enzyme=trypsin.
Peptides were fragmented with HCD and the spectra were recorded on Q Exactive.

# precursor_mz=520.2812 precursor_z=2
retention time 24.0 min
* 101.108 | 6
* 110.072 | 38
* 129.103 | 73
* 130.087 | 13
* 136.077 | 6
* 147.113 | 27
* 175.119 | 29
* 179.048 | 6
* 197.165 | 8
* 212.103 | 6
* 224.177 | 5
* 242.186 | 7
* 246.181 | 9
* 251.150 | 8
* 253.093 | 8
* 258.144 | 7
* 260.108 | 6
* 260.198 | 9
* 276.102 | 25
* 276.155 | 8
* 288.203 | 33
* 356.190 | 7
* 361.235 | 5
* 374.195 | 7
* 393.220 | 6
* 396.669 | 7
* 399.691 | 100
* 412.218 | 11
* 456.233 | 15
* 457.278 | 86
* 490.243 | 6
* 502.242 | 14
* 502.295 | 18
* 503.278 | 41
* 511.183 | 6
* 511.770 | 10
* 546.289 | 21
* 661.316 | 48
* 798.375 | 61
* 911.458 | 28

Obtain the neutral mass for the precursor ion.
1038.548 Da [(m/z − 1.00728) × 2].

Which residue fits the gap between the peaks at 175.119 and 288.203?
Delta = 113.084; match: leucine or isoleucine (L/I) (residue mass 113.084).

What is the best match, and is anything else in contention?
#1 KLHDEEIR 0.99

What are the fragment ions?
175.119 is y1, 288.203 is y2, 546.289 is y4, 661.316 is y5, 798.375 is y6, 399.691 is y6++, 911.458 is y7, 456.233 is y7++, 242.186 is b2, 224.177 is b2-H2O, 361.235 is b3-H2O, 101.108 is a1, 511.770 is precursor-NH3++, 251.150 is int LH, 253.093 is int HD, 110.072 is imm H

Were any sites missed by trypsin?
It contains 1, located after K1.

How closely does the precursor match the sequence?
The theoretical value, m/z 520.2802, yields a relative error of +2.0 ppm.

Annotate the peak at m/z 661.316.
m/z 661.316 = y5; the last 5 residues (DEEIR), charge 1+.

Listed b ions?
b2.